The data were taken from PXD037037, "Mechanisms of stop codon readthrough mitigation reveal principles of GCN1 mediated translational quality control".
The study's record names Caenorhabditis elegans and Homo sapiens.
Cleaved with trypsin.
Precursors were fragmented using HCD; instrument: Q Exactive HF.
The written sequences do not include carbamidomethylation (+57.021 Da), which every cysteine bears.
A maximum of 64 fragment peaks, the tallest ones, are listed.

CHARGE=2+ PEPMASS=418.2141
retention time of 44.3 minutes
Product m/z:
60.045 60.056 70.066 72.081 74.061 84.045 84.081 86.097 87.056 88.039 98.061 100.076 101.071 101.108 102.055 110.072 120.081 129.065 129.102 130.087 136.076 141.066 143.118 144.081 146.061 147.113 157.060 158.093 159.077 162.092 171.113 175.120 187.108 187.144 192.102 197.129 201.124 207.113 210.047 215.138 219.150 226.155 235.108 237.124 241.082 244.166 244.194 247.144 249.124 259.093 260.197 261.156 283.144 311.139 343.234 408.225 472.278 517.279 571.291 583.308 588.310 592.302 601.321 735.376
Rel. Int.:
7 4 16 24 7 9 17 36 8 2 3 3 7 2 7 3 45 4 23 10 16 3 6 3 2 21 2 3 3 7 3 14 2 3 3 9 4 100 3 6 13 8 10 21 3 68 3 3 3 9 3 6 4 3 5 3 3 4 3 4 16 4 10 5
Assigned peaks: y1 +K = 147.113, y2 +P = 244.166, y3 +V = 343.234, y4 +E = 472.278, y5 +E = 601.321, b2 +SF = 235.108, y1-H2O = 129.102, y1-NH3 = 130.087, y2-H2O = 226.155, y5-H2O = 583.308, a1 = 60.045, a2 = 207.113, internal VP = 197.129, internal EE-H2O = 241.082, internal EE = 259.093, imm(P) = 70.066, imm(V) = 72.081, imm(E-H2O) = 84.045, imm(K-NH3) = 84.081, imm(K) = 101.108, imm(E) = 102.055, imm(F) = 120.081
Rank 1: SFEEVPK
Probability correct: 99%
Formula: C38H58N8O13
Calculated monoisotopic mass: 834.4123 Da
Precursor error: +1.6 ppm
Share of listed intensity explained: 62%
Backbone bonds with an ion: 5 of 6
Neutral mass: 834.414 Da